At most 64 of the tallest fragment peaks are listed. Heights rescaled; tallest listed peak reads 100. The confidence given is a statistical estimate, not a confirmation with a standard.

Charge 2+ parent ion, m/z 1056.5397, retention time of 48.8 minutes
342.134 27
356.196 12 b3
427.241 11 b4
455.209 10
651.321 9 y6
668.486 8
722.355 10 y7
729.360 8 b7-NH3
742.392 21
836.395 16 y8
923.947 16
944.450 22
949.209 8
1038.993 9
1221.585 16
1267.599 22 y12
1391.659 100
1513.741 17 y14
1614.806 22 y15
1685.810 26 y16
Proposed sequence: QNLAATFVNAFVNAGFGQDK - good
Formula: C95H142N26O29
Monoisotopic mass: 2111.0436 Da
Mass error: +10.1 ppm
Backbone bonds with an ion: 8 of 19
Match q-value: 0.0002
Order not fixed by the main ion series: Q1-L3, F7-V8, N9-V12, G15-K20

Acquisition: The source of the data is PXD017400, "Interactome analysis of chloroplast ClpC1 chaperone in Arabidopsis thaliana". The origin of the sample is Arabidopsis thaliana. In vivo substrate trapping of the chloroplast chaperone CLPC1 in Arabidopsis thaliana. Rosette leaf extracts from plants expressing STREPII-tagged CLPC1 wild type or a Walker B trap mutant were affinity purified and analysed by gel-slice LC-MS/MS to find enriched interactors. Experimental condition: material: rosette leaf, StrepTactin affinity eluate. Protease used: trypsin. Instrument for these spectra: Q Exactive.